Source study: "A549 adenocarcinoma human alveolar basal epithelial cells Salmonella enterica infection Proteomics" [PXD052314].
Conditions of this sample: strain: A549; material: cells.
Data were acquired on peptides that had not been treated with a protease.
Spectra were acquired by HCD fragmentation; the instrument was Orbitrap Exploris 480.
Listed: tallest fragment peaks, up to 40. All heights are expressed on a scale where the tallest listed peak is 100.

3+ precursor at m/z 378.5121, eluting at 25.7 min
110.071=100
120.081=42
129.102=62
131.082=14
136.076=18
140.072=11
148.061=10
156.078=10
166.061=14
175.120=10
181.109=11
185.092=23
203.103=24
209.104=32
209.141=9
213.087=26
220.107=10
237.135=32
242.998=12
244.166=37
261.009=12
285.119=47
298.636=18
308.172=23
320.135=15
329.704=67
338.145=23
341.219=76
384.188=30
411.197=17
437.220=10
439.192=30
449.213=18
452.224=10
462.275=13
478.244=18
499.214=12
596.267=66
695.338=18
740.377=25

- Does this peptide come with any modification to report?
  None to report.

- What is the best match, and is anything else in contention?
  TEAHVPDVHE
Chance of being right: 0.99

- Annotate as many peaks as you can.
  110.071,imm. H
148.061,y(1)
203.103,a(2)
213.087,b(2)-H2O
285.119,y(2)
298.636,y(5)++
308.172,internal AHV
320.135,internal EAH-H2O
338.145,internal EAH
384.188,y(3)
411.197,a(4)
439.192,b(4)
449.213,internal HVPD
452.224,y(8)++
499.214,y(4)
596.267,y(5)
695.338,y(6)

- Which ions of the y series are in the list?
  y1, y2, y3, y4, y5, y6 and y8.